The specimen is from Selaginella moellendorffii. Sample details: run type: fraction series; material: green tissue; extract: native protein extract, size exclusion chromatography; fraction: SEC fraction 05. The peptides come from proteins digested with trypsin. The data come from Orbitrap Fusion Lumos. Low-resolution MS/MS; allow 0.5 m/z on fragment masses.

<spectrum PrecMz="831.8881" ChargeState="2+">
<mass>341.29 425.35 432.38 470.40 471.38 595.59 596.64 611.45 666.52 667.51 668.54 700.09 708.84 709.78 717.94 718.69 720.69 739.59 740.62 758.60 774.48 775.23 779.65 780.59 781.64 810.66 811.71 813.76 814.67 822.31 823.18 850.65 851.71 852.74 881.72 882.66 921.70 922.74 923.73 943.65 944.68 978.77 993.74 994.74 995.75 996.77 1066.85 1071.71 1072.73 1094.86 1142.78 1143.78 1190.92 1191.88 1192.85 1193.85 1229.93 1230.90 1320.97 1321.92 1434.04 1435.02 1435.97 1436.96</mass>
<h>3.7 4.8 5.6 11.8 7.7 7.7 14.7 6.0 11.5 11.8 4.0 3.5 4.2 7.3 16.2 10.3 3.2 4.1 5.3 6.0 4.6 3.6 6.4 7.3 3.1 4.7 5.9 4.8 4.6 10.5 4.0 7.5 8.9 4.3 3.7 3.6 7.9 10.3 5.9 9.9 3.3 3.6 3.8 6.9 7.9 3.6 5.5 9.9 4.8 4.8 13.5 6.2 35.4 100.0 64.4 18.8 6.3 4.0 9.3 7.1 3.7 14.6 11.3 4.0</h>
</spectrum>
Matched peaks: 425.35: y3+, 611.45: y5+, 740.62: y6-H2O+, 758.60: y6+, 943.65: y8+, 944.68: y8+ isotope, 1071.71: y9+, 1072.73: y9+ isotope, 1142.78: y10+, 1143.78: y10+ isotope
Top candidate: EDYLAQNAFSVYDK
Conf.: fairly confident
Calculated mass: 1661.7573 Da; Mass error: +2.6 ppm; Explained intensity: 11%; Bonds covered: 6 of 13; Order not fixed by the main ion series: E1-L4, N7-A8, S10-V11, Y12-K14